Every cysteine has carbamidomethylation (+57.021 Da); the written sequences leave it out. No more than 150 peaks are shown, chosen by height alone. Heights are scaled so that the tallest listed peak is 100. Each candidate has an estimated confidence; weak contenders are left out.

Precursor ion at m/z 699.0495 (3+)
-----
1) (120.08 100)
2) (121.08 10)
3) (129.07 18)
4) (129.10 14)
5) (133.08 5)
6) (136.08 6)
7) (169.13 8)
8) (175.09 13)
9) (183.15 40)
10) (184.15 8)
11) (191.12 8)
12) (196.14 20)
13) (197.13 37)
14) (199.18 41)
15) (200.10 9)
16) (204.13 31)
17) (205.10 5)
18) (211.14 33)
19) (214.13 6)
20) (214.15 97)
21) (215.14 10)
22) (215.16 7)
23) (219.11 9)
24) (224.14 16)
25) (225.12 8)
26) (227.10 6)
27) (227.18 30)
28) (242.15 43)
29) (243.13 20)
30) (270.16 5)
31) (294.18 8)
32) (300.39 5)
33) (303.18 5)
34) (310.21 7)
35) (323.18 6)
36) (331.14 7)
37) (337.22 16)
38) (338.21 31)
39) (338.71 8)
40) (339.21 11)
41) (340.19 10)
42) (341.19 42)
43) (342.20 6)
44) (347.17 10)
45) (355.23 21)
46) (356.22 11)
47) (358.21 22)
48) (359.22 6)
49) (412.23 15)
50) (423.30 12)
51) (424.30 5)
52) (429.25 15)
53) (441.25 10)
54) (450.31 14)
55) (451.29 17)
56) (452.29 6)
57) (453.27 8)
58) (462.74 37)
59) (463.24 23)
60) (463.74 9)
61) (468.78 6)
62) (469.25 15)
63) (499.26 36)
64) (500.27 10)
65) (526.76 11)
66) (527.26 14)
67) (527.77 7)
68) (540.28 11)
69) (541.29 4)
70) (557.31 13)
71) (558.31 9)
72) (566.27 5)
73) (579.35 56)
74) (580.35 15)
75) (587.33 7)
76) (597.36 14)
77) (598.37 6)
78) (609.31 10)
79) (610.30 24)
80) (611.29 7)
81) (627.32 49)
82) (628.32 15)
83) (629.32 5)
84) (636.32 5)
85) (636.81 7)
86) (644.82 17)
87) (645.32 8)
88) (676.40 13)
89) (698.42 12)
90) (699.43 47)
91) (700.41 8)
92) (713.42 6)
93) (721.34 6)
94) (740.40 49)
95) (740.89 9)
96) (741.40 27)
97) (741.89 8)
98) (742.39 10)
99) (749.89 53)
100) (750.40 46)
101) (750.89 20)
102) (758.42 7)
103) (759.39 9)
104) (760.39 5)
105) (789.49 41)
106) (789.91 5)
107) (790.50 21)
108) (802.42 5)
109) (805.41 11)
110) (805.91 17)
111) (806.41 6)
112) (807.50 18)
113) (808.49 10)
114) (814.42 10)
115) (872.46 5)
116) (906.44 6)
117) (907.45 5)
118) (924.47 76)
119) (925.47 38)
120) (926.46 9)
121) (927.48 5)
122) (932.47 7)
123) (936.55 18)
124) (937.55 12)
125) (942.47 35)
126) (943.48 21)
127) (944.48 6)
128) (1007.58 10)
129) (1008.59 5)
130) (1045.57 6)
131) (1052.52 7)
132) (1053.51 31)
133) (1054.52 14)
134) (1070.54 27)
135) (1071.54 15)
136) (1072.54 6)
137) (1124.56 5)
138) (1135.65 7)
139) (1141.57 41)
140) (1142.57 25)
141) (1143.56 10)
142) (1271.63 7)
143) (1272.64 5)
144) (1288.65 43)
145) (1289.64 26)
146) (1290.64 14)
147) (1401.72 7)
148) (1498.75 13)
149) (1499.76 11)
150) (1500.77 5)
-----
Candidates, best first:
  QILIEPIFAQW[Oxidation]IQSAHGK, 90%
Elemental formula: C98H151N25O26; Mass error: +0.2 ppm; Backbone bonds with an ion: 15 of 17; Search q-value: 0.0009
Peak labels: 120.08 -> F immonium, 121.08 -> F immonium M+1, 129.10 -> y1-H2O, 183.15 -> internal PI-CO, 184.15 -> internal PI-CO M+1, 191.12 -> internal FA-CO, 199.18 -> internal IL-CO, 200.10 -> internal AQ, 204.13 -> y2, 211.14 -> internal PI, 214.15 -> a2, 215.14 -> internal IE-CO, 215.16 -> a2 M+1, 219.11 -> internal FA, 224.14 -> b2-H2O, 225.12 -> b2-NH3, 227.10 -> internal EP, 227.18 -> internal IL, 242.15 -> b2, 243.13 -> internal IE, 323.18 -> y3-H2O, 331.14 -> internal QW[Oxidation], 337.22 -> b3-H2O, 338.21 -> b3-NH3, 339.21 -> b3-NH3 M+1, 340.19 -> internal IEP, 341.19 -> y3, 342.20 -> y3 M+1, 347.17 -> internal FAQ, 355.23 -> b3, 358.21 -> internal PIF, 359.22 -> internal PIF M+1, 412.23 -> y4, 429.25 -> internal PIFA, 450.31 -> b4-H2O, 451.29 -> b4-NH3, 452.29 -> b4-NH3 M+1, 453.27 -> internal LIEP, 462.74 -> y8-H2O^2, 463.24 -> y8-H2O^2 M+1, 463.74 -> y8-H2O^2 M+2, 499.26 -> y5, 500.27 -> y5 M+1, 526.76 -> y9-H2O^2, 527.26 -> y9-NH3^2, 527.77 -> y9-NH3^2 M+1, 557.31 -> internal PIFAQ, 579.35 -> b5-H2O, 597.36 -> b5, 609.31 -> y6-H2O, 610.30 -> y6-NH3, 627.32 -> y6, 628.32 -> y6 M+1, 629.32 -> y6 M+2, 636.32 -> y11-NH3^2, 644.82 -> y11^2, 645.32 -> y11^2 M+1, 676.40 -> b6-H2O, 740.40 -> y7, 740.89 -> y13-H2O^2, 749.89 -> y13^2, 750.40 -> y13^2 M+1, 750.89 -> y13^2 M+2, 789.49 -> b7-H2O, 790.50 -> b7-H2O M+1, 805.41 -> y14-H2O^2, 805.91 -> y14-H2O^2 M+1, 806.41 -> y14-H2O^2 M+2, 807.50 -> b7, 814.42 -> y14^2, 924.47 -> y8-H2O, 925.47 -> y8-H2O M+1, 936.55 -> b8-H2O, 937.55 -> b8-H2O M+1, 942.47 -> y8, 943.48 -> y8 M+1, 944.48 -> y8 M+2, 1007.58 -> b9-H2O, 1008.59 -> b9-H2O M+1, 1052.52 -> y9-H2O, 1053.51 -> y9-NH3, 1054.52 -> y9-NH3 M+1, 1070.54 -> y9, 1071.54 -> y9 M+1, 1072.54 -> y9 M+2, 1135.65 -> b10-H2O, 1141.57 -> y10, 1142.57 -> y10 M+1, 1288.65 -> y11, 1289.64 -> y11 M+1, 1290.64 -> y11 M+2, 1401.72 -> y12

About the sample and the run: Species sampled: Arabidopsis thaliana. Thylakoids from rosettes solubilised with digitonin, fractions pelleted by differential centrifugation; short SDS-PAGE, in-gel trypsin digestion; C18 nanoLC 60 min gradient, Q Exactive HF data-dependent MS/MS, iRT peptides spiked. Sample conditions: strain: Col-0; genotype: wild type; material: thylakoid grana fraction. Digestion: trypsin. Fragmentation by HCD.